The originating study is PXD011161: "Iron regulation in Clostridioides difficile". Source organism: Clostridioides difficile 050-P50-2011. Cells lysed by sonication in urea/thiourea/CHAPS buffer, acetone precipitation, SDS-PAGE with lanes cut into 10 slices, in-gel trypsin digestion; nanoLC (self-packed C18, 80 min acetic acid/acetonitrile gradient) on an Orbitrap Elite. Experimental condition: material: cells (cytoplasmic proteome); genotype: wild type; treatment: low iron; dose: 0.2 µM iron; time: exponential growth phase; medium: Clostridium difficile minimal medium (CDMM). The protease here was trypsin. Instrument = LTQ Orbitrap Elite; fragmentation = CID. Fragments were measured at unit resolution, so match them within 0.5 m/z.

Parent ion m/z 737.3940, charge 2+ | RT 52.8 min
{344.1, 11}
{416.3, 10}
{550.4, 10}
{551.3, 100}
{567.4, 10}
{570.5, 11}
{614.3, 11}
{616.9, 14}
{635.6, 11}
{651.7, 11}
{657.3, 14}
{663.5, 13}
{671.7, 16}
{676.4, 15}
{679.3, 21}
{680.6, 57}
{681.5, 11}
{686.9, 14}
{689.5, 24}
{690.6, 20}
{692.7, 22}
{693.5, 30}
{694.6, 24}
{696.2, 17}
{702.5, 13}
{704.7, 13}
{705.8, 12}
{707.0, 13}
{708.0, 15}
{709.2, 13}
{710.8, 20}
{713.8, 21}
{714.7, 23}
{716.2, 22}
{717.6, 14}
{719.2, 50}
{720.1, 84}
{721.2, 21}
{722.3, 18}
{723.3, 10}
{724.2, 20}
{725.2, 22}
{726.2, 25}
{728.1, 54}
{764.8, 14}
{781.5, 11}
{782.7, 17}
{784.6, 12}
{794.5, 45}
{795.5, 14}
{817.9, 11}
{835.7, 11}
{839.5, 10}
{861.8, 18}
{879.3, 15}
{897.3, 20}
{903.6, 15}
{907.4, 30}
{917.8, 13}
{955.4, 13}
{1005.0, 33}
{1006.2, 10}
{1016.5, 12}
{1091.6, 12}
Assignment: NPGGGLALTGGYIAGR
Confidence in the match: 0.90
Alternative assignments: nothing close
Mods: none | Share of listed intensity explained: 23% | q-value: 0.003 | Residues whose order the peaks leave open: N1-G5, L6-A7, G10-Y12, I13-R16
Peak labels: b8 or y15 2+ at 680.6, precursor-H2O 2+ at 728.1, y8 at 794.5, y7 at 693.5, y9 at 907.4, y7-NH3 at 676.4, y8 M+1 at 795.5, y11 at 1091.6, b9 at 781.5, y4 at 416.3, b7 at 567.4, b7-NH3 at 550.4